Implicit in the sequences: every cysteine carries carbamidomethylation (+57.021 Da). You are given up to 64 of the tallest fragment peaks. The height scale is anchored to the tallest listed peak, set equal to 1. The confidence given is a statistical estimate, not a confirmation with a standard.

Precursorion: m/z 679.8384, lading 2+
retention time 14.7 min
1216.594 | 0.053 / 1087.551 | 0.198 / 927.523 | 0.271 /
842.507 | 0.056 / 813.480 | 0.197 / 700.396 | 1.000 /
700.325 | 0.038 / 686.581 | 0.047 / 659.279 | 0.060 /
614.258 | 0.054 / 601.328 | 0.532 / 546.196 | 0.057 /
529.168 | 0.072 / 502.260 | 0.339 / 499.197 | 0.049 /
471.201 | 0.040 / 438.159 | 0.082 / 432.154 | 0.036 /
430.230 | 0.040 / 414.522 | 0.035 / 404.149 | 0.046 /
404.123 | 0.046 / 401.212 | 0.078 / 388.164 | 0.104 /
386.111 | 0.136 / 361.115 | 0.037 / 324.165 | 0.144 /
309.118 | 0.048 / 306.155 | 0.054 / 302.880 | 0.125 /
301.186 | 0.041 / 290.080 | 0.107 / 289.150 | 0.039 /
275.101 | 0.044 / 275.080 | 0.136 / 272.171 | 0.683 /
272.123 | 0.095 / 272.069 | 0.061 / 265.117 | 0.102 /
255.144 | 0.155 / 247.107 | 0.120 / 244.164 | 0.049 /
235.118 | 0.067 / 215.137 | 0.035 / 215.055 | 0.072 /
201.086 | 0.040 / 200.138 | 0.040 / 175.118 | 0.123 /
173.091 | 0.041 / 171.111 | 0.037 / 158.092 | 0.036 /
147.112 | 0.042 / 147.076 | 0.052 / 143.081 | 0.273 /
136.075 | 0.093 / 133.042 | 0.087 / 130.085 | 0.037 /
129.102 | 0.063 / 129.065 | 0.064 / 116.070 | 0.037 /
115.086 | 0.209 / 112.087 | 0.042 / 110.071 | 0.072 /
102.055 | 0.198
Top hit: AAECNIVVTQ[+0.9840]PR
Reliability: 99%
Alternative assignments: none
Modifications: deamidation on Q10
Formula: C56H95N17O20S
Matched intensity: 74%
Backbone bonds with an ion: 10 of 11
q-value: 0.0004
From protein: ATP-dependent RNA helicase A (Dhx9, O70133)
Residues: 437-448
Species: Mus musculus
Measured neutral mass: 1357.662 Da
Stretches of unproven order: none
Annotation:
- y1, 175.118
- y2, 272.171
- y3, 401.212
- y4, 502.260
- y5, 601.328
- y6, 700.396
- y7, 813.480
- y8, 927.523
- y9, 1087.551
- y10, 1216.594
- b2, 143.081
- b3, 272.123
- b4, 432.154
- b5, 546.196
- b6, 659.279
- y1-NH3, 158.092
- y2-NH3, 255.144
- b5-NH3, 529.168
- a2, 115.086
- int. AE-CO, 173.091
- int. AE, 201.086
- int. EC-H2O, 272.069
- int. CN, 275.080
- int. EC, 290.080
- int. AEC, 361.115
- int. ECN-H2O, 386.111
- int. CNI, 388.164
- int. ECN, 404.123
- E immonium, 102.055
- R-NH3 immonium, 112.087
- C(cam) immonium, 133.042

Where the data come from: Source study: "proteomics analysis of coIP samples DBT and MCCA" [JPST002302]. The biological source of the sample is Mus musculus. Sample conditions: treatment: anti-DBT antibody pull-down. Digestion: trypsin. Instrument: Q Exactive (fragmentation by HCD).